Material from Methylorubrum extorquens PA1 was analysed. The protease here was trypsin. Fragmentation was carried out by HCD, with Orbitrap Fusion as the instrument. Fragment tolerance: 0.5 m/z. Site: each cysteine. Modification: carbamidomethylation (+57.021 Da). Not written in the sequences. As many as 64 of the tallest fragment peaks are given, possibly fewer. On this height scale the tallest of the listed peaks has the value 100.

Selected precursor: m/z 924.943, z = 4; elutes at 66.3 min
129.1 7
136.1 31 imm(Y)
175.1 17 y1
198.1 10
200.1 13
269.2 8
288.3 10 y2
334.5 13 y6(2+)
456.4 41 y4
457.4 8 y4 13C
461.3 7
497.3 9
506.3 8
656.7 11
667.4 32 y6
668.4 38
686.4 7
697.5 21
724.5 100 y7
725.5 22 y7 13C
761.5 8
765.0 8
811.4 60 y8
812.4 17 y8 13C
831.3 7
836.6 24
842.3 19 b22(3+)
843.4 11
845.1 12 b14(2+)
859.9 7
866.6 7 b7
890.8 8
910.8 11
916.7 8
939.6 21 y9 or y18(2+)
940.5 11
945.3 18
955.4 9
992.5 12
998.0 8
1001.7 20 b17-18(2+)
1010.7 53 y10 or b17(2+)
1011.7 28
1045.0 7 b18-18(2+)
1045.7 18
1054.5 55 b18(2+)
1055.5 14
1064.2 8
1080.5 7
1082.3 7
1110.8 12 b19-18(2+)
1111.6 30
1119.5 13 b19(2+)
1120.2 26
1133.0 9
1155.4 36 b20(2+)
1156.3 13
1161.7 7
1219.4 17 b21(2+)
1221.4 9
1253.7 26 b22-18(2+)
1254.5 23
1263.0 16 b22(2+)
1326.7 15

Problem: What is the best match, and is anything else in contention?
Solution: FDRVYGQQQVMAHQMSISMAQSYAQSGPNPALR (high, 99%)

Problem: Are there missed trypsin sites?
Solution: After R3; 1 in total.

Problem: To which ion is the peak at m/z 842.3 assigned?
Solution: m/z 842.3, ion b22(3+), the first 22 residues (FDRVYGQQQVMAHQMSISMAQS), charge 3+.

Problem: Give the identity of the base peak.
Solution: The peak at m/z 724.5 is the ion y7, which here means the last 7 residues (GPNPALR), charge 1+.

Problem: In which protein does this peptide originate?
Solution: DUF305 domain-containing protein (BK022_10350, A0A1S1P4X6), residues 180 to 212.